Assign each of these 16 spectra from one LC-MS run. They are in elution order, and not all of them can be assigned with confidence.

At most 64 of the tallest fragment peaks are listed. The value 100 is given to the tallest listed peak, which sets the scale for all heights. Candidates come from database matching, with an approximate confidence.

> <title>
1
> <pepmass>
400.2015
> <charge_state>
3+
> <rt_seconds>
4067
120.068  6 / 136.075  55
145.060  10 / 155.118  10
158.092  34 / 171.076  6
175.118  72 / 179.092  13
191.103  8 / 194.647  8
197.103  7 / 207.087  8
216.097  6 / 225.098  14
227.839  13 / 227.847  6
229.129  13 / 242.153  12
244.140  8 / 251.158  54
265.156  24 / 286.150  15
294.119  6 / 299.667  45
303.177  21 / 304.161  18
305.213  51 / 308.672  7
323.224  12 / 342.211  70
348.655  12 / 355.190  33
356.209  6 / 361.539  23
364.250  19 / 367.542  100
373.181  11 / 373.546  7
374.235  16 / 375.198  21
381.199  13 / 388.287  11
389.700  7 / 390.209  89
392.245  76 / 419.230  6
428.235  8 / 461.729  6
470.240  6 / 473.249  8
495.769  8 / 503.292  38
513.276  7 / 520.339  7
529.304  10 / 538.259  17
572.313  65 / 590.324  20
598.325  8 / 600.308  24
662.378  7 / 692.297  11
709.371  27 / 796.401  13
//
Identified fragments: 175.118 -> y1; 303.177 -> y3; 390.209 -> y4; 503.292 -> y5; 392.245 -> b1; 529.304 -> b2; 265.156 -> b2++; 348.655 -> b3++; 158.092 -> y1-NH3; 229.129 -> y2-NH3; 286.150 -> y3-NH3; 373.181 -> y4-NH3; 572.313 -> y6-H3PO4; 709.371 -> y7-H3PO4; 355.190 -> y7-H3PO4++; 598.325 -> b3-H3PO4; 299.667 -> b3-H3PO4++; 356.209 -> b4-H3PO4++; 428.235 -> b6-H3PO4++; 364.250 -> a1; 367.542 -> precursor-H3PO4+++; 145.060 -> int. SG; 216.097 -> int. SGA; 305.213 -> cleaved tag
Call: (tmtpro)-SHS(ph)LSGAR
Confidence: 0.99
Measured neutral mass: 1197.583 Da

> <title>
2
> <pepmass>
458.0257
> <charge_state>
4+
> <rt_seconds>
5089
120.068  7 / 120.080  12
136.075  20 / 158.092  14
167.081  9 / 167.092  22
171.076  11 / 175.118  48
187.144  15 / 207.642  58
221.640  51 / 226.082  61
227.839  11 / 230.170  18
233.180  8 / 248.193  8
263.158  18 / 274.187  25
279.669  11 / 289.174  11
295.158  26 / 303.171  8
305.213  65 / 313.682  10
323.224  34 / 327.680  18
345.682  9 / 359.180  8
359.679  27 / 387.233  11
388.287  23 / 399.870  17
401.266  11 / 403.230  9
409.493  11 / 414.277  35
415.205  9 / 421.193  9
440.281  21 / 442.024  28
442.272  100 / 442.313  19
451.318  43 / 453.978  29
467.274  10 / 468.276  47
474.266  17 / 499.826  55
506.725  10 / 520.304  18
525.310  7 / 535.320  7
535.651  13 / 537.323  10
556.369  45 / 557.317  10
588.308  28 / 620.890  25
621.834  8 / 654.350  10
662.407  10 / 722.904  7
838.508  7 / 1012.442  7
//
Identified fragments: 451.318 -> y1; 442.313 -> y2++; 499.826 -> y3++; 556.369 -> y4++; 620.890 -> y5++; 442.272 -> b1; 221.640 -> b1++; 295.158 -> b2++; 359.679 -> b3++; 525.310 -> b2-CH4SO; 654.350 -> b3-CH4SO; 414.277 -> a1; 442.024 -> precursor-CH4SO++++; 305.213 -> cleaved tag
Call: (tmtpro)-HM(ox)EIDK(tmtpro)K(tmtpro)
Confidence: 0.99
Measured neutral mass: 1828.074 Da

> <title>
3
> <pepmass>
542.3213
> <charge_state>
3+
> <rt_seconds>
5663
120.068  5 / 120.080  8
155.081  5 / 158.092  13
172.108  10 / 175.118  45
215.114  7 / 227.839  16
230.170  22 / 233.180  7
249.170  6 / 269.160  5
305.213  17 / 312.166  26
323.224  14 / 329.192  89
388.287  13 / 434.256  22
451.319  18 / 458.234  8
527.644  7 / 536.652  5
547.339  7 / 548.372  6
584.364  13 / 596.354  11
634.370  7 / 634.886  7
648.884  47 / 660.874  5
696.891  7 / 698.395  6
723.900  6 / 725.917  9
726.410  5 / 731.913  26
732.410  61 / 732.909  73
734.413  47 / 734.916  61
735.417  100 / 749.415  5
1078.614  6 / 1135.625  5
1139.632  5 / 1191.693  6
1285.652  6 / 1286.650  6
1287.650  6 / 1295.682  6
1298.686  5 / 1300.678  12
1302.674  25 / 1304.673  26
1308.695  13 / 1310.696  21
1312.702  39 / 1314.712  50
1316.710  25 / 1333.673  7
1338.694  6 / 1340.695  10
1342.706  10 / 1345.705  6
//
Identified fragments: 175.118 -> y1; 329.192 -> y3; 458.234 -> y4; 1078.614 -> y7; 1191.693 -> y8; 596.354 -> y8++; 434.256 -> b1; 547.339 -> b2; 634.370 -> b3; 735.417 -> b4; 584.364 -> b5++; 648.884 -> b6++; 725.917 -> b8++; 158.092 -> y1-NH3; 215.114 -> y2-NH3; 312.166 -> y3-NH3; 305.213 -> cleaved tag
Call: (tmtpro)-ELSTK(tmtpro)EPGR
Confidence: 0.99
Measured neutral mass: 1623.942 Da

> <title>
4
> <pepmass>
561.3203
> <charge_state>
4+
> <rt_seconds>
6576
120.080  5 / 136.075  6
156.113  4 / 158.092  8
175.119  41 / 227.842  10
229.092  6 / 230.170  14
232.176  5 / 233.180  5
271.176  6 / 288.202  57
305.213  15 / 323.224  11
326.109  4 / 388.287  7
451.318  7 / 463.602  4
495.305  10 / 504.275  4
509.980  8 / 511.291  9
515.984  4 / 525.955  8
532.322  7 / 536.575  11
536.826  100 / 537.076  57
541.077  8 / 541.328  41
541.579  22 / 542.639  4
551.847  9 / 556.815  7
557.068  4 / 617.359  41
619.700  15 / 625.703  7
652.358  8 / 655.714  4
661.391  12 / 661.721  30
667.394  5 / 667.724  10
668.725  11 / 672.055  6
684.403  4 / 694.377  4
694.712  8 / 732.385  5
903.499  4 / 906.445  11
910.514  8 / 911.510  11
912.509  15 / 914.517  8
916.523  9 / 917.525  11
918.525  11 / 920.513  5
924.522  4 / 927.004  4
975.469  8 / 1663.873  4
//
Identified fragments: 175.119 -> y1; 288.202 -> y2; 504.275 -> y4; 617.359 -> y5; 732.385 -> y6; 906.445 -> y8; 542.639 -> b6+++; 652.358 -> b9+++; 158.092 -> y1-NH3; 271.176 -> y2-NH3; 975.469 -> y9-H3PO4; 536.826 -> precursor-H3PO4++++; 556.815 -> precursor-H2O++++; 557.068 -> precursor-NH3++++; 305.213 -> cleaved tag; 537.076 -> precursor-H3PO4++++ isotope
Call: (tmtpro)-K(tmtpro)K(tmtpro)S(ph)SSDLSEIR
Confidence: 0.75
Also possible: (tmtpro)-K(tmtpro)K(tmtpro)SSS(ph)DLSEIR (0.15); (tmtpro)-K(tmtpro)K(tmtpro)SS(ph)SDLSEIR (0.10)
Measured neutral mass: 2241.252 Da

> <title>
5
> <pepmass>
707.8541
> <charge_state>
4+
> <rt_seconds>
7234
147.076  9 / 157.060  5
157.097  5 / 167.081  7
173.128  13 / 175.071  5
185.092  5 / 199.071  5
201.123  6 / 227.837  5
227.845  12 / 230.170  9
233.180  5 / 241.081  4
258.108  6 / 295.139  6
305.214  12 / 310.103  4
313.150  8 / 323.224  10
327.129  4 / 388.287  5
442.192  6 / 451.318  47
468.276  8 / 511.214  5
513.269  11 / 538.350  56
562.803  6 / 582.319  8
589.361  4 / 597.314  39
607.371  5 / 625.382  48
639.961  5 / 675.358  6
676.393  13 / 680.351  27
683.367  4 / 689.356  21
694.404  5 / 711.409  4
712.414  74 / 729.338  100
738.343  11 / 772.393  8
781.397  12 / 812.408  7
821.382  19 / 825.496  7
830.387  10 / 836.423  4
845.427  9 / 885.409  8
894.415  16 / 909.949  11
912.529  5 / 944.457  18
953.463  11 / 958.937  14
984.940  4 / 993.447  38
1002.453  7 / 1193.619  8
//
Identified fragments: 451.318 -> y1; 538.350 -> y2; 625.382 -> y3; 712.414 -> y4; 825.496 -> y5; 912.529 -> y6; 468.276 -> b1; 582.319 -> b2; 683.367 -> b3; 812.408 -> b4; 513.269 -> b6++; 562.803 -> b7++; 738.343 -> b10++; 830.387 -> b12++; 894.415 -> b13++; 958.937 -> b14++; 1002.453 -> b15++; 607.371 -> y3-H2O; 694.404 -> y4-H2O; 1193.619 -> b8-H3PO4; 597.314 -> b8-H3PO4++; 689.356 -> b10-H3PO4++; 729.338 -> b10-H2O++; 781.397 -> b12-H3PO4++; 821.382 -> b12-H2O++; 845.427 -> b13-H3PO4++; 885.409 -> b13-H2O++; 909.949 -> b14-H3PO4++; 953.463 -> b15-H3PO4++; 993.447 -> b15-H2O++; 147.076 -> int. SS-CO; 157.060 -> int. SS-H2O; 157.097 -> int. PS-CO; 167.081 -> int. PS-H2O; 173.128 -> int. SL-CO; 175.071 -> int. SS; 185.092 -> int. PS; 201.123 -> int. SL; 258.108 -> int. QE; 295.139 -> int. PSQ-H2O; 313.150 -> int. PSQ; 442.192 -> int. PSQE; 305.214 -> cleaved tag
Call: (tmtpro)-YNTEGRVS(ph)PSPSQESLSSSK(tmtpro)
Confidence: 0.98
Measured neutral mass: 2827.387 Da

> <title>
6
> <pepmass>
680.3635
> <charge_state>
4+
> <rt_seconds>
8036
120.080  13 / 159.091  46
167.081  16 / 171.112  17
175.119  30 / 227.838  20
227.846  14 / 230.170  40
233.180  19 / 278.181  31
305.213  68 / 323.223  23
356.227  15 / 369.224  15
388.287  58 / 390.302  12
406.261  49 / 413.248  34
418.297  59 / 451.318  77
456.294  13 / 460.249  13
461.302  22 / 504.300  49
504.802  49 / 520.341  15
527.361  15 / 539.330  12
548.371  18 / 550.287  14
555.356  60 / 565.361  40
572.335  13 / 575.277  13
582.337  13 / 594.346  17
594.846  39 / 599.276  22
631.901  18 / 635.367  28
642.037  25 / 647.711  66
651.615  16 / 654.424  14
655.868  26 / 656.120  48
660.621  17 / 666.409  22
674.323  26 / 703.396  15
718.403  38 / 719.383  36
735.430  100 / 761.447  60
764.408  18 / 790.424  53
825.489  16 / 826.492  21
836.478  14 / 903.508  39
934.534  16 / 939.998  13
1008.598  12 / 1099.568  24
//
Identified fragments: 451.318 -> y1; 599.276 -> y7++; 406.261 -> b1; 719.383 -> b4; 790.424 -> b5; 903.508 -> b6; 761.447 -> b8++; 520.341 -> y2-H3PO4; 635.367 -> y3-H3PO4; 764.408 -> y4-H3PO4; 1099.568 -> y7-H3PO4; 550.287 -> y7-H3PO4++; 572.335 -> b3-H2O; 655.868 -> precursor-H3PO4++++; 159.091 -> imm. W; 305.213 -> cleaved tag; 656.120 -> precursor-H3PO4++++ isotope
Call: (tmtpro)-TPSEALWK(tmtpro)PTHEDS(ph)K(tmtpro)
Confidence: 0.98
Measured neutral mass: 2717.425 Da

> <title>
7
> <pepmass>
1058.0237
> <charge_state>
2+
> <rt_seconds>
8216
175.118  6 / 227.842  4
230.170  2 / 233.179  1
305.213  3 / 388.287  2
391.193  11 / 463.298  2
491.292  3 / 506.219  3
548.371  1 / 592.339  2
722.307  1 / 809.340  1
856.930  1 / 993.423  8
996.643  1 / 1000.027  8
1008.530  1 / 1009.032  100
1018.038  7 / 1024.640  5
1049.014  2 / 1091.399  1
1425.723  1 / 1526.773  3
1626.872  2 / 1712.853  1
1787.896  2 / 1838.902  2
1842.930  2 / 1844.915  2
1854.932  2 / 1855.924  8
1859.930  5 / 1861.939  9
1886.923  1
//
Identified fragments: 175.118 -> y1; 391.193 -> y3; 506.219 -> y4; 1091.399 -> y9; 491.292 -> b1; 592.339 -> b2; 1024.640 -> b3; 722.307 -> y6-H3PO4; 809.340 -> y7-H3PO4; 993.423 -> y9-H3PO4; 1425.723 -> y10-H3PO4; 1526.773 -> y11-H3PO4; 1626.872 -> b9-H3PO4; 1842.930 -> b11-H3PO4; 463.298 -> a1; 996.643 -> a3; 1009.032 -> precursor-H3PO4++; 1049.014 -> precursor-H2O++; 305.213 -> cleaved tag
Call: (tmtpro)-WTK(tmtpro)PSSFS(ph)DSER
Confidence: 0.80
Also possible: (tmtpro)-WTK(tmtpro)PSS(ph)FSDSER (0.15)
Measured neutral mass: 2114.033 Da

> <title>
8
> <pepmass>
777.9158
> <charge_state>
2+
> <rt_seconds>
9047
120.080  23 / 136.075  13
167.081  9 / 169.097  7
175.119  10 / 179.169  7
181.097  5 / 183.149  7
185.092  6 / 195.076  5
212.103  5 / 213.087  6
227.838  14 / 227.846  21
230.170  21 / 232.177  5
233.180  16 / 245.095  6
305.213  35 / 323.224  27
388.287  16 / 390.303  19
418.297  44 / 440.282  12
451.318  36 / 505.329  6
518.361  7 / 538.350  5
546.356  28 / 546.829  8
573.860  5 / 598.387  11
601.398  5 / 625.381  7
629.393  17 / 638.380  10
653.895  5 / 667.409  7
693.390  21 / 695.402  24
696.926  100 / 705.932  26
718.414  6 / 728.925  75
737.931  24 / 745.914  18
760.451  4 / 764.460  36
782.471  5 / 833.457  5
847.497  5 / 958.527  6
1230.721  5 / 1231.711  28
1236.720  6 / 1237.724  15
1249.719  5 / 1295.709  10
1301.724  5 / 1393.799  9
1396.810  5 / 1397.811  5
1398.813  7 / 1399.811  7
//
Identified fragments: 451.318 -> y1; 598.387 -> y2; 418.297 -> b1; 546.356 -> b2; 693.390 -> b3; 667.409 -> y3-H3PO4; 764.460 -> y4-H3PO4; 629.393 -> b3-CH4SO; 390.303 -> a1; 518.361 -> a2; 728.925 -> precursor-H3PO4++; 745.914 -> precursor-CH4SO++; 120.080 -> imm. F; 305.213 -> cleaved tag
Call: (tmtpro)-LQM(ox)PS(ph)FK(tmtpro)
Confidence: 0.99
Measured neutral mass: 1553.817 Da

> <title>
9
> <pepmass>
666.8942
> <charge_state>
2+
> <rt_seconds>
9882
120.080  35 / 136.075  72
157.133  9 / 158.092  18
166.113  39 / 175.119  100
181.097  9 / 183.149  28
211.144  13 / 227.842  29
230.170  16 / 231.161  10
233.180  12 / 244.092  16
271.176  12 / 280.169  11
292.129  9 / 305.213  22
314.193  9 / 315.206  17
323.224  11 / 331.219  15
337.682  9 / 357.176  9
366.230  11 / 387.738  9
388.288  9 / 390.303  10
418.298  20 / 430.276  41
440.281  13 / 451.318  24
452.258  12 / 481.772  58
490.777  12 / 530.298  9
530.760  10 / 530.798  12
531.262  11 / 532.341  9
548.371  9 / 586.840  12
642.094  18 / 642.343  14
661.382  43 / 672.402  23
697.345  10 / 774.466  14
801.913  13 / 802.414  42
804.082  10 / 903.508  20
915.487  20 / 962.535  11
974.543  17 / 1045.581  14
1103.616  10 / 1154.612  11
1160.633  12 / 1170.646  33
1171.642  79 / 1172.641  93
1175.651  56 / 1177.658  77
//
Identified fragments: 175.119 -> y1; 430.276 -> y4; 672.402 -> y6; 915.487 -> y8; 418.298 -> b1; 532.341 -> b2; 661.382 -> b3; 774.466 -> b4; 903.508 -> b5; 974.543 -> b6; 1045.581 -> b7; 158.092 -> y1-NH3; 271.176 -> y2-NH3; 390.303 -> a1; 357.176 -> int. NEI; 305.213 -> cleaved tag
Call: (tmtpro)-LNEIEAALR
Confidence: 0.99
Measured neutral mass: 1331.774 Da

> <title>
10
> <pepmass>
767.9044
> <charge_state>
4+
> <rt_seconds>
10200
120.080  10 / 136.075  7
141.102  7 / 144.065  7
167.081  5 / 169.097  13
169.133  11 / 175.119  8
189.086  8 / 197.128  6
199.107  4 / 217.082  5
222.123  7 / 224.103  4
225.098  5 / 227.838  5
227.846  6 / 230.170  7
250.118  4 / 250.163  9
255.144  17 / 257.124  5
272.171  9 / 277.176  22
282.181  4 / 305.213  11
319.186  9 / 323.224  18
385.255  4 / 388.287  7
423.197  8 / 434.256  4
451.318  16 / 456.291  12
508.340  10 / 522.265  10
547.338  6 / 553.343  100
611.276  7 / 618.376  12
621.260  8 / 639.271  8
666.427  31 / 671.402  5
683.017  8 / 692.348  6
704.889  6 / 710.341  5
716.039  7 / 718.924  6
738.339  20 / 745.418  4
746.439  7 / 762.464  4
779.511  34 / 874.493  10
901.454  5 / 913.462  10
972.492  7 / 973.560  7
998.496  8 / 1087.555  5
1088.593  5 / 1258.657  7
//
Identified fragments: 175.119 -> y1; 272.171 -> y2; 385.255 -> y3; 456.291 -> y4; 553.343 -> y5; 277.176 -> y5++; 666.427 -> y6; 779.511 -> y7; 913.462 -> b16++; 255.144 -> y2-NH3; 998.496 -> b18-H3PO4++; 141.102 -> int. PA-CO; 169.097 -> int. PA; 169.133 -> int. VP-CO; 189.086 -> int. TS; 197.128 -> int. VP; 199.107 -> int. TP; 225.098 -> int. SH; 282.181 -> int. LPA; 423.197 -> int. PTSH; 522.265 -> int. PTSHV; 305.213 -> cleaved tag
Call: (tmtpro)-DTPTSHVPSGPLSSSATS(ph)PVLLPALPR
Confidence: 0.40
Also possible: (tmtpro)-DT(ph)PTSHVPSGPLSSSATSPVLLPALPR (0.20); (tmtpro)-DTPTS(ph)HVPSGPLSSSATSPVLLPALPR (0.10); (tmtpro)-DTPTSHVPSGPLSSSAT(ph)SPVLLPALPR (0.05)
Measured neutral mass: 3067.588 Da
Looks chimeric with: (tmtpro)-ELAQQVQQVADDYGK(tmtpro) (3+, m/z 767.42): 451.318 -> y1; 508.340 -> y2; 547.338 -> b2; 618.376 -> b3; 671.402 -> y3; 746.439 -> b4; 874.493 -> b5; 901.454 -> y5; 972.492 -> y6; 973.560 -> b6

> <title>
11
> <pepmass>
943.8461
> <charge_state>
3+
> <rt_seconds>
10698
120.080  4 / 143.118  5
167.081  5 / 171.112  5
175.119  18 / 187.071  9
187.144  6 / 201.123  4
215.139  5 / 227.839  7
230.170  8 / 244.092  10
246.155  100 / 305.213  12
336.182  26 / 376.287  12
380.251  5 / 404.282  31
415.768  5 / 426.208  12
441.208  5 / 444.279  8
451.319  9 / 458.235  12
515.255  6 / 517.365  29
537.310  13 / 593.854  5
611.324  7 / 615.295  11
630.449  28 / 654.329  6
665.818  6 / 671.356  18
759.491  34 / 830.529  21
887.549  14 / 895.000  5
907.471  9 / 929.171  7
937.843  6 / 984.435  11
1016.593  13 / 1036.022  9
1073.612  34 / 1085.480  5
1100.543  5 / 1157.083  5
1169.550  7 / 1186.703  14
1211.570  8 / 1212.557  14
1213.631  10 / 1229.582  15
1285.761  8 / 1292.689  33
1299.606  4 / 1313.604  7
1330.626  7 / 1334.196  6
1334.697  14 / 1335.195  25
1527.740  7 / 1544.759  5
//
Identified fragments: 175.119 -> y1; 246.155 -> y2; 458.235 -> y4; 671.356 -> y6; 336.182 -> y6++; 1229.582 -> y12; 615.295 -> y12++; 1330.626 -> y13; 665.818 -> y13++; 1544.759 -> y15; 907.471 -> y18++; 1036.022 -> y21++; 1100.543 -> y22++; 1157.083 -> y23++; 1213.631 -> y24++; 404.282 -> b1; 517.365 -> b2; 630.449 -> b3; 759.491 -> b4; 830.529 -> b5; 887.549 -> b6; 1016.593 -> b7; 1073.612 -> b8; 1186.703 -> b9; 1285.761 -> b10; 1292.689 -> b23++; 441.208 -> y4-NH3; 654.329 -> y6-NH3; 1211.570 -> y12-H2O; 1212.557 -> y12-NH3; 1313.604 -> y13-NH3; 1527.740 -> y15-NH3; 376.287 -> a1; 937.843 -> precursor-H2O+++; 143.118 -> int. GL-CO; 171.112 -> int. GL; 187.071 -> int. GE; 187.144 -> int. TI-CO; 201.123 -> int. VT; 215.139 -> int. TI; 244.092 -> int. GEG; 426.208 -> int. DGRP; 305.213 -> cleaved tag
Call: (tmtpro)-VLLEAGEGLVTITPTTGSDGRPDAR
Confidence: 0.99
Measured neutral mass: 2828.516 Da

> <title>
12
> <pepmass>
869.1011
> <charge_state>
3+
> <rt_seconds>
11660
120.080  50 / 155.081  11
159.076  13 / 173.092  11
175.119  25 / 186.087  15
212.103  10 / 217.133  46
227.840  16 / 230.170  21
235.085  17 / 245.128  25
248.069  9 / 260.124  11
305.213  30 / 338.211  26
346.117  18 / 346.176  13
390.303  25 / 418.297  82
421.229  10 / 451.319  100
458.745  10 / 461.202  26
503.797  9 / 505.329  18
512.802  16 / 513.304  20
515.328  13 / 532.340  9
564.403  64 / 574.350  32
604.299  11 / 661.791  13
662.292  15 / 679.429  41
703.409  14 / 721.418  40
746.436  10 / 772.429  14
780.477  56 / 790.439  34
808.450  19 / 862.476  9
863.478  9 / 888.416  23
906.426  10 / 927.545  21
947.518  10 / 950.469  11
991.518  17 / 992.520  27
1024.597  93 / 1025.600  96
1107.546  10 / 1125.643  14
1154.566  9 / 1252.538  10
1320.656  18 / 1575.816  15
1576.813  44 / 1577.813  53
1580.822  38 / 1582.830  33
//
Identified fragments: 451.319 -> y1; 564.403 -> y2; 679.429 -> y3; 780.477 -> y4; 927.545 -> y5; 1024.597 -> y6; 512.802 -> y6++; 1125.643 -> y7; 418.297 -> b1; 505.329 -> b2; 906.426 -> b5; 503.797 -> y6-H2O++; 574.350 -> b3-H3PO4; 721.418 -> b4-H3PO4; 808.450 -> b5-H3PO4; 888.416 -> b5-H2O; 390.303 -> a1; 155.081 -> int. AT-H2O; 159.076 -> int. AS; 173.092 -> int. AT; 186.087 -> int. GQ; 217.133 -> int. PF-CO; 245.128 -> int. PF; 248.069 -> int. SC(cam); 260.124 -> int. SAT; 346.117 -> int. C(cam)GQ; 346.176 -> int. TPF; 461.202 -> int. PFTD; 120.080 -> imm. F; 305.213 -> cleaved tag; 513.304 -> y6++ isotope; 1025.600 -> y6 isotope
Call: (tmtpro)-LSS(ph)FSC(cam)GQASATPFTDIK(tmtpro)
Confidence: 0.95
Measured neutral mass: 2604.281 Da
Looks chimeric with: (tmtpro)-LNVDEAFEQLVR (2+, m/z 868.98): 175.119 -> y1; 515.328 -> y4; 532.340 -> b2; 746.436 -> b4; 862.476 -> y7; 991.518 -> y8

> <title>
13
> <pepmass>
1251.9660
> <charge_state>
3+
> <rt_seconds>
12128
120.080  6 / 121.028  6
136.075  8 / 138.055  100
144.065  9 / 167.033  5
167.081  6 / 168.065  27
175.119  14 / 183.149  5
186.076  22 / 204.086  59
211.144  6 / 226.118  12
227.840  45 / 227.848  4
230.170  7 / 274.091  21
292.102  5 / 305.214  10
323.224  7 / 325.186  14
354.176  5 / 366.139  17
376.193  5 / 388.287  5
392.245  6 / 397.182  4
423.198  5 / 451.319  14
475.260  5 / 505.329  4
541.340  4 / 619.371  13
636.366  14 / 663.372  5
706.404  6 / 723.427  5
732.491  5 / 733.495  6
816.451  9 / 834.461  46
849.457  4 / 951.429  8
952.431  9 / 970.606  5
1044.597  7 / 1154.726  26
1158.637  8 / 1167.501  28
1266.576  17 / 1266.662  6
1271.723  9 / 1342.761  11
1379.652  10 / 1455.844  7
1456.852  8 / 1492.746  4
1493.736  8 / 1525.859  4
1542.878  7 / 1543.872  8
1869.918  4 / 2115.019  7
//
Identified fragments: 175.119 -> y1; 376.193 -> y3; 475.260 -> y4; 951.429 -> y8; 1167.501 -> y10; 1266.576 -> y11; 1379.652 -> y12; 1492.746 -> y13; 392.245 -> b1; 505.329 -> b2; 619.371 -> b3; 706.404 -> b4; 834.461 -> b5; 1044.597 -> b7; 1158.637 -> b8; 1271.723 -> b9; 1342.761 -> b10; 1455.844 -> b11; 1542.878 -> b12; 816.451 -> b5-H2O; 1525.859 -> b12-NH3; 325.186 -> int. PLN; 354.176 -> int. PQQ; 305.214 -> cleaved tag; 952.431 -> y8 isotope; 1456.852 -> b11 isotope; 1543.872 -> b12 isotope
Call: (tmtpro)-SLNSQPLNLALSPQQS(ph)AQLLVSETSC(cam)QVSNR
Confidence: 0.80
Also possible: (tmtpro)-SLNSQPLNLALS(ph)PQQSAQLLVSETSC(cam)QVSNR (0.20)
Measured neutral mass: 3752.876 Da

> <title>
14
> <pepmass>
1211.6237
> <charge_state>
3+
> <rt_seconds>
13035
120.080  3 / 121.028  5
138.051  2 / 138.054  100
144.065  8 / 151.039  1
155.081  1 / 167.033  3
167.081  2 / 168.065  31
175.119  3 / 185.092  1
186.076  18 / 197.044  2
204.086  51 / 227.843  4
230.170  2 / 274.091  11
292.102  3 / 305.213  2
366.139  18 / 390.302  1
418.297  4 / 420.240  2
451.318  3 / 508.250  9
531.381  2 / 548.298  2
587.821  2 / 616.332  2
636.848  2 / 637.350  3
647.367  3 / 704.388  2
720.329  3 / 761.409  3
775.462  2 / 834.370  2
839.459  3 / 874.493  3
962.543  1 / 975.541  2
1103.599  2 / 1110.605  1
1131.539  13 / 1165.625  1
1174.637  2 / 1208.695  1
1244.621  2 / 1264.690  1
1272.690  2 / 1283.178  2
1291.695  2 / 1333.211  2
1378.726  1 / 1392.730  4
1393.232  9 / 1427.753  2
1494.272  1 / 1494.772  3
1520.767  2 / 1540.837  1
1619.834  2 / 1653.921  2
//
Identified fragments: 451.318 -> y1; 839.459 -> y5; 420.240 -> b1; 548.298 -> b3; 647.367 -> b4; 704.388 -> b5; 761.409 -> b6; 874.493 -> b7; 975.541 -> b8; 1103.599 -> b9; 1174.637 -> b10; 1378.726 -> b12; 775.462 -> y5-CH4SO; 1272.690 -> y10-H3PO4; 636.848 -> y10-H3PO4++; 120.080 -> imm. F; 305.213 -> cleaved tag; 637.350 -> y10-H3PO4++ isotope
Call: (tmtpro)-DAGVGGLTQAGFLSGELALNSPGPLS(ph)PSGM(ox)K(tmtpro)
Confidence: 0.85
Measured neutral mass: 3631.849 Da

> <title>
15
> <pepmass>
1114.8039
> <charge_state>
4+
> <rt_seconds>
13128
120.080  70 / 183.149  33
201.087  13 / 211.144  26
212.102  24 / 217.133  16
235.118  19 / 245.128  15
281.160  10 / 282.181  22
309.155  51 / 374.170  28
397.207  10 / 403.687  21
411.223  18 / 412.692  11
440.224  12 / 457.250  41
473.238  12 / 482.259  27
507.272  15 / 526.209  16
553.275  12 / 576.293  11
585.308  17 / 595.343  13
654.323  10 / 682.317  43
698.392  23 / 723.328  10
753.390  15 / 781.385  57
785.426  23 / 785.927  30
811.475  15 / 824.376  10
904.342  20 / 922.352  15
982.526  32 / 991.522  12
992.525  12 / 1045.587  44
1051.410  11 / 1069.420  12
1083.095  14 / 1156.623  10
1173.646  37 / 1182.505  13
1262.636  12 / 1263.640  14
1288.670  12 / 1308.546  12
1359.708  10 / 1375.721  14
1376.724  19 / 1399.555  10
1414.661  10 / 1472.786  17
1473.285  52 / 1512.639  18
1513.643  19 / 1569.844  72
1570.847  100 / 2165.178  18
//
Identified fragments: 457.250 -> y4; 585.308 -> y5; 698.392 -> y6; 811.475 -> y7; 1045.587 -> y9; 1173.646 -> y10; 1288.670 -> y11; 1359.708 -> y12; 1472.786 -> y13; 1569.844 -> y14; 785.426 -> y14++; 1375.721 -> y25++; 507.272 -> b2; 922.352 -> b5; 1069.420 -> b6; 1182.505 -> b7; 1399.555 -> b9; 1512.639 -> b10; 440.224 -> y4-NH3; 1156.623 -> y10-NH3; 576.293 -> b3-H3PO4; 723.328 -> b4-H3PO4; 824.376 -> b5-H3PO4; 904.342 -> b5-H2O; 1051.410 -> b6-H2O; 1414.661 -> b10-H3PO4; 282.181 -> int. PLA; 309.155 -> int. PPN; 374.170 -> int. PFE; 397.207 -> int. PLAD; 411.223 -> int. PLAE; 473.238 -> int. PFEV; 482.259 -> int. PLAEA; 553.275 -> int. PPNPF; 595.343 -> int. PLAEAI; 682.317 -> int. PPNPFE; 120.080 -> imm. F; 785.927 -> y14++ isotope; 1513.643 -> b10 isotope; 1570.847 -> y14 isotope
Call: (tmtpro)-SDS(ph)M(ox)TFLGC(cam)IPPNPFEVPLAEAIPLADQPHLLQPNAR
Confidence: 0.98
Measured neutral mass: 4455.186 Da

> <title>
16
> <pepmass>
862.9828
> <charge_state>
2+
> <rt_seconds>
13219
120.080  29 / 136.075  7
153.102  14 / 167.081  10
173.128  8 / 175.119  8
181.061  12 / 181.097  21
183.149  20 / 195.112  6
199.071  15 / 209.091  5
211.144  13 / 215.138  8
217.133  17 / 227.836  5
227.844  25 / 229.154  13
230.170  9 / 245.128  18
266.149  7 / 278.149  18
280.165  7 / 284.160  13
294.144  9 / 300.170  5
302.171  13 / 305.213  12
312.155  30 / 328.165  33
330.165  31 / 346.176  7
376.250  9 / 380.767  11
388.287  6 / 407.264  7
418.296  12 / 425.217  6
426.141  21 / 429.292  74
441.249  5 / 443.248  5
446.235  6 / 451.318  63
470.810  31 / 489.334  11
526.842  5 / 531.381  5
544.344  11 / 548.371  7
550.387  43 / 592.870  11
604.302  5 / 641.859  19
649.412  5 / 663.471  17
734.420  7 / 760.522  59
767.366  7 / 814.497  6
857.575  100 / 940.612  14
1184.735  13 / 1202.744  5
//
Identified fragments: 451.318 -> y1; 550.387 -> y2; 663.471 -> y3; 760.522 -> y4; 857.575 -> y5; 641.859 -> y8++; 330.165 -> b3; 443.248 -> b4; 940.612 -> y6-H3PO4; 470.810 -> y6-H3PO4++; 544.344 -> y7-H3PO4++; 1184.735 -> y8-H3PO4; 592.870 -> y8-H3PO4++; 649.412 -> y9-H3PO4++; 199.071 -> b2-H2O; 312.155 -> b3-H2O; 302.171 -> a3; 183.149 -> int. LP-CO; 195.112 -> int. PP; 211.144 -> int. LP; 217.133 -> int. PF-CO; 245.128 -> int. PF; 407.264 -> int. PPIV; 426.141 -> int. PFT(ph); 120.080 -> imm. F; 305.213 -> cleaved tag
Call: (ac)-SSILPFT(ph)PPIVK(tmtpro)
Confidence: 0.99
Measured neutral mass: 1723.951 Da

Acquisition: The specimen is from Homo sapiens. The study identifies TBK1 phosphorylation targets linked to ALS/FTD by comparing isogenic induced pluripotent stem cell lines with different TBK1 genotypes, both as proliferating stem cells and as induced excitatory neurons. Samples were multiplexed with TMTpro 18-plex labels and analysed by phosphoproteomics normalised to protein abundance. Cell pellets lysed in guanidine HCl, reduced, alkylated, LysC/trypsin digested, TMTpro 18-plex labelled and pooled; TiO2 phosphopeptide enrichment with flow-through kept; high-pH reversed-phase fractionation; Orbitrap LC-MS/MS with HCD MS2. Recorded for this sample: method: TMTpro 18-plex, Orbitrap HCD MS2. Proteins were cut into peptides with trypsin. The technique used to fragment the peptides was HCD.